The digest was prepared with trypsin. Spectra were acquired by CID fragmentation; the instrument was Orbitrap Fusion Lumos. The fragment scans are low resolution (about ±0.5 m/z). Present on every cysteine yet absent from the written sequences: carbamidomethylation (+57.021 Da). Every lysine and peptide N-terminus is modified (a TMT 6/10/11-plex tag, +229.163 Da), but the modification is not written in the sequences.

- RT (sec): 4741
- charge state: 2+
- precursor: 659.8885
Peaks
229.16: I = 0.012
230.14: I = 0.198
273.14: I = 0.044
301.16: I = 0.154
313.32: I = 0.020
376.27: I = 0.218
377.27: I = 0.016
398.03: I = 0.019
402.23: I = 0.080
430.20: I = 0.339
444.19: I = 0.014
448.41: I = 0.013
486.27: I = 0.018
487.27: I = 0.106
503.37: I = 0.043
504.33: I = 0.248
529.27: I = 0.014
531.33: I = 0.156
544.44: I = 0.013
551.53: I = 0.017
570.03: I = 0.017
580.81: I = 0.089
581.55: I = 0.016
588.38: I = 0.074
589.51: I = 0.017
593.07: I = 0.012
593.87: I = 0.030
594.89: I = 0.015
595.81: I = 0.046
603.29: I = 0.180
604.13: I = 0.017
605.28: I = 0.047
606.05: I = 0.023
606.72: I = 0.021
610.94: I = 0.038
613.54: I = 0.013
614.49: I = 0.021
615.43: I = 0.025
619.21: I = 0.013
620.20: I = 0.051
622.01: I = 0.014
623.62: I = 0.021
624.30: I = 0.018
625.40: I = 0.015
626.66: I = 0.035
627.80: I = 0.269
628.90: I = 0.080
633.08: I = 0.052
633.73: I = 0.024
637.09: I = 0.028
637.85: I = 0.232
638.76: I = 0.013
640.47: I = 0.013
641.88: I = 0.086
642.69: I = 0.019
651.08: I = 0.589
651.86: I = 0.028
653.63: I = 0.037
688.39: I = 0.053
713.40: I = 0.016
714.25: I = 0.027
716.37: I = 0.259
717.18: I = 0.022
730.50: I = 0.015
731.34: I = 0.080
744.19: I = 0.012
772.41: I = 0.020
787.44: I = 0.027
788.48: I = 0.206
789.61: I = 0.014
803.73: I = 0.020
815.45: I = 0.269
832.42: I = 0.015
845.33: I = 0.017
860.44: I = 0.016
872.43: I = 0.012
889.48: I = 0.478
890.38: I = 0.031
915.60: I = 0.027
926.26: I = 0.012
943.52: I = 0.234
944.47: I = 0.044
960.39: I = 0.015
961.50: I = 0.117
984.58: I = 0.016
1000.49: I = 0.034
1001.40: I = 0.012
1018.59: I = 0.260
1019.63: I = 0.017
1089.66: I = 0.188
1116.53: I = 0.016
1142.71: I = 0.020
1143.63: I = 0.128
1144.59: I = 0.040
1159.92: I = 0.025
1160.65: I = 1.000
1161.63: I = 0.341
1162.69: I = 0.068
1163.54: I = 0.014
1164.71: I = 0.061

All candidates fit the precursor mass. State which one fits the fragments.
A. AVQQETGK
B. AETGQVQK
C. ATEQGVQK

Pick B, AETGQVQK.

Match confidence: very strong, 99%
Marked peaks:
ion	m/z
precursor-H2O++	651.08
y6+	889.48
b2+	430.20
b6+	815.45
y7+	1018.59
b5+	716.37
y2+	504.33
b7+	943.52
y1+	376.27
y5+	788.48
y3+	603.29
b3+	531.33
b1+	301.16
y2-NH3+	487.27
y4+	731.34
a2+	402.23
b4+	588.38
a5+	688.39
b7+ 13C	944.47
a1+	273.14
a3+	503.37
y7-H2O+	1000.49
y6+ 13C	890.38
a6+	787.44
a7+	915.60
b5+ 13C	717.18
b4+ 13C	589.51
y3+ 13C	604.13
y7+ 13C	1019.63
y1+ 13C	377.27
y5+ 13C	789.61
y7-H2O+ 13C	1001.40